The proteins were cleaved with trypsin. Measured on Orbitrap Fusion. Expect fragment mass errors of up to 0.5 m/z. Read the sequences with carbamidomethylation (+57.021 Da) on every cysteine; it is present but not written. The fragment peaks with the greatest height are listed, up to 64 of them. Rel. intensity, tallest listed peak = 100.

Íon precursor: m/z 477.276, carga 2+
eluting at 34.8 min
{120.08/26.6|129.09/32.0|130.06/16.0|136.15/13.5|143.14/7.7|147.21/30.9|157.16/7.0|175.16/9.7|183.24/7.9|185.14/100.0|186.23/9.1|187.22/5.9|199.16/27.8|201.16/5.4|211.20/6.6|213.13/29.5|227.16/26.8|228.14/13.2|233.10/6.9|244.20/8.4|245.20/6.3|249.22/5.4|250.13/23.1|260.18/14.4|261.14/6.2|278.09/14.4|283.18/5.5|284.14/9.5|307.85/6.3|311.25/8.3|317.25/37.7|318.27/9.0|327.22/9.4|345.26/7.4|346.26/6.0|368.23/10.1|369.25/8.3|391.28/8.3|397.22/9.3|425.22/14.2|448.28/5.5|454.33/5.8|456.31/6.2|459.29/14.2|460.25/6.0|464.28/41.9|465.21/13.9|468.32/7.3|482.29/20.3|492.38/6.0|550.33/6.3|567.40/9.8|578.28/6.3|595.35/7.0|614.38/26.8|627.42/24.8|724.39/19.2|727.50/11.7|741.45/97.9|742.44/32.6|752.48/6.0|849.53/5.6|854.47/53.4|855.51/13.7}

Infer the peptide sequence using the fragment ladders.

Precursor record: m/z 477.276 | charge 2+ | neutral mass 952.537 Da.

y ions in order from the C-terminus, measured from water plus a proton (19.018):
y1 147.21: +128.19 = K/Q
y2 260.18: +112.97 = L/I
y3 317.25: +57.07 = G
y4 464.28: +147.03 = F
y5 627.42: +163.14 = Y
y6 741.45: +114.03 = N
y7 854.47: +113.02 = L/I
The gap from the last y ion to the whole peptide (MH+) is 99.07, which corresponds to V

The b series is read from the N-terminus and starts from a proton (1.007):
b2 213.13: +212.12 = maybe D + P, or L/I + V; order not shown
b3 327.22: +114.09 = N

VLNYFGLK, calculated mass 952.538 Da, is the peptide that was matched. Note that the steps do not separate L from I or K from Q.

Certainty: 99%
Peak identities:
imm. F	120.08
y1-H2O	129.09
imm. Y	136.15
y1	147.21
a2	185.14
b2	213.13
y2	260.18
y3	317.25
b3	327.22
y4	464.28
y4 13C	465.21
precursor-H2O^2	468.32
y5	627.42
y6-NH3	724.39
y6	741.45
y6 13C	742.44
y7	854.47
y7 13C	855.51